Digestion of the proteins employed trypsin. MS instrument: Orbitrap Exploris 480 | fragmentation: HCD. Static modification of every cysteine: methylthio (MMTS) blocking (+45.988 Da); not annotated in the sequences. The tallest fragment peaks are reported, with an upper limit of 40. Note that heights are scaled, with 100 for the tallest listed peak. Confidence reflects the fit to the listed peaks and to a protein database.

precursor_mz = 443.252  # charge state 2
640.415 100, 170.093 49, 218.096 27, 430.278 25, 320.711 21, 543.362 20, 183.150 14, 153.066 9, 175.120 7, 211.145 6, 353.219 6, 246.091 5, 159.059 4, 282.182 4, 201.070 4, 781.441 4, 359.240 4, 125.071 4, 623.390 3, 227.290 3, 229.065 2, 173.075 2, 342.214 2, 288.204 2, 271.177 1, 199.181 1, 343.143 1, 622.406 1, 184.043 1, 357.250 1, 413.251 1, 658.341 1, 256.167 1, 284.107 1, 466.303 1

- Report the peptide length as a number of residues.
  It has 8 residues.

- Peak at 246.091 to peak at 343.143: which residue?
  It works out to 97.052, which fits proline (P) (residue mass 97.053).

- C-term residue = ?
  It is arginine (R).

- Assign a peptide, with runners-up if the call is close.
  NMPLAAIR (0.99)

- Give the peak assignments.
  y1 175.120 | internal PL-CO 183.150 | internal PL 211.145 | a2 218.096 | b2-NH3 229.065 | b2 246.091 | internal LAA 256.167 | y2-NH3 271.177 | internal PLA 282.182 | y2 288.204 | y6 2+ 320.711 | y3-NH3 342.214 | b3 343.143 | internal PLAA 353.219 | y3 359.240 | y4-NH3 413.251 | y4 430.278 | internal PLAAI 466.303 | y5 543.362 | y6-NH3 623.390 | y6 640.415

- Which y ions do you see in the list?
  y1, y2, y3, y4, y5 and y6.

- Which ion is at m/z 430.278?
  At m/z 430.278: y4, corresponding to the last 4 residues (AAIR), charge 1+.

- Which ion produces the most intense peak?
  The peak at m/z 640.415 comes from y6, that is, the last 6 residues (PLAAIR), charge 1+.

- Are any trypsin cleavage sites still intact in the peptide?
  Zero.